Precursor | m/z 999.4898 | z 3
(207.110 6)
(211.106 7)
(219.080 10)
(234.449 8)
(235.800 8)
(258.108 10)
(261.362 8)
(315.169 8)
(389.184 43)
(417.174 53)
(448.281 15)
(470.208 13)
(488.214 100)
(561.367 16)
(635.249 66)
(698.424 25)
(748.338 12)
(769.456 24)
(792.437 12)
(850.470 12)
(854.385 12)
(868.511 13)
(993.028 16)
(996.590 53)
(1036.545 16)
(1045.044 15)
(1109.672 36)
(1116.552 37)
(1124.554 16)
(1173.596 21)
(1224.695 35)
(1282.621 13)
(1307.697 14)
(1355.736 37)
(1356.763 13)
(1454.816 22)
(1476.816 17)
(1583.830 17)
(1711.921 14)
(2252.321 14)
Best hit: QTGFAM[+15.9949]LC[+57.0215]SSSVQEVMDLGAVAHLSTIK - 0.99
PTMs: oxidation on M6 and carbamidomethylation on C8; Calculated monoisotopic mass: 2995.4453 Da; Error: +0.8 ppm; Intensity explained: 73%; Taxon: Anaerostipes caccae; Precursor neutral mass: 2995.448 Da; Order taken from the database: Q1-L7, S10-V12, G19-A20, S25-K28
Annotation: [(448.281, "y4"), (561.367, "y5"), (698.424, "y6"), (769.456, "y7"), (868.511, "y8"), (996.590, "y10"), (1109.672, "y11"), (1224.695, "y12"), (1355.736, "y13"), (1454.816, "y14"), (1583.830, "y15"), (792.437, "y15 2+"), (1711.921, "y16"), (993.028, "y19 2+"), (1036.545, "y20 2+"), (1116.552, "y21 2+"), (417.174, "b4-NH3"), (488.214, "b5-NH3"), (635.249, "b6-NH3"), (748.338, "b7-NH3"), (219.080, "internal AM[+15.9949]"), (258.108, "internal QE"), (315.169, "internal SVQ")]

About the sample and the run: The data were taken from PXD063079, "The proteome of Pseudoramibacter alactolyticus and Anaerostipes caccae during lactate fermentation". Species in the dataset: Anaerostipes caccae and Pseudoramibacter alactolyticus. Sample details: material: cells; time: mid-exponential phase. Cleavage enzyme: trypsin. Fragmentation was carried out by HCD, with Q Exactive as the instrument.